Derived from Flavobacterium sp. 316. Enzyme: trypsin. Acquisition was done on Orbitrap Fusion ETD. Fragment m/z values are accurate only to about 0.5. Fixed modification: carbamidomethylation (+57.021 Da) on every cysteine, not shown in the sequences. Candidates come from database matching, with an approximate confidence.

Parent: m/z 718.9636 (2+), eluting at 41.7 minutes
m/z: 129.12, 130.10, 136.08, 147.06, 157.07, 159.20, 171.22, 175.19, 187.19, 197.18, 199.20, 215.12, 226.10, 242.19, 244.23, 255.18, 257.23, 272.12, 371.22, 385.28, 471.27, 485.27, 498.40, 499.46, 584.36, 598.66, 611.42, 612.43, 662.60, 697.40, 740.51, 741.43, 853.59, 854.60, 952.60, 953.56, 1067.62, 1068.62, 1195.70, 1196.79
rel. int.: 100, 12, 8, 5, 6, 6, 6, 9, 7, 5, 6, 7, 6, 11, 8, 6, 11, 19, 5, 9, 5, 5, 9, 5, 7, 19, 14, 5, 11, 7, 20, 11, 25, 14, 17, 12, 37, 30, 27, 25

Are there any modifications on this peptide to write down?
None to report.

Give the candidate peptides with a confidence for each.
IKKDIIEILVPR
Match confidence: near certain

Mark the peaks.
1067.62,y9
1068.62,y9 M+1
1195.70,y10
1196.79,y10 M+1
272.12,y2
598.66,y10^2+
952.60,y8
662.60,y11^2+
242.19,b2
175.19,y1
255.18,y2-NH3
157.07,y1-H2O
485.27,b4
371.22,y3

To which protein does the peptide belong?
S-adenosylmethionine synthase (metK, A0A2N9P8T2, Flavobacterium columnare), residues 212 to 223.